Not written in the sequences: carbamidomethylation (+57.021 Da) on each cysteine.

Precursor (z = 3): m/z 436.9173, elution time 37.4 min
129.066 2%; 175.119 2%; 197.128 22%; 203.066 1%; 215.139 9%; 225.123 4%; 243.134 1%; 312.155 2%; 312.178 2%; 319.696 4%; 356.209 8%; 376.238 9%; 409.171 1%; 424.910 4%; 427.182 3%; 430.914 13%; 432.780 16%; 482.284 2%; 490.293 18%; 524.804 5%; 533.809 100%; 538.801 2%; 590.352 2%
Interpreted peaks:
- 175.119: y(1)
- 312.178: y(2)
- 482.284: y(4)
- 319.696: y(5)²⁺
- 376.238: y(6)²⁺
- 432.780: y(7)²⁺
- 490.293: y(8)²⁺
- 533.809: y(9)²⁺
- 356.209: y(9)³⁺
- 590.352: y(10)²⁺
- 243.134: b(2)
- 524.804: y(9)-H2O²⁺
- 225.123: b(2)-H2O
- 312.155: b(3)-H2O
- 427.182: b(4)-H2O
- 215.139: a(2)
- 430.914: prec-H2O³⁺
- 203.066: int(SD)
Ranked matches:
#1 EISDLLRGIHR [99%]
PTMs: none
Molecular formula: C56H97N19O17
Theoretical neutral mass: 1307.7310 Da
Share of listed intensity explained: 87%
Cleavages seen: 9 of 10
Neutral mass: 1307.730 Da
Residues whose order the peaks leave open: G8-I9

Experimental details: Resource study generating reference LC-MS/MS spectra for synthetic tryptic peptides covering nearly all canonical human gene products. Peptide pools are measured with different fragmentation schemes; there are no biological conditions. Conditions of this sample: run type: standard. The method of fragmentation was HCD. No biological sample was used; the peptides were synthesised.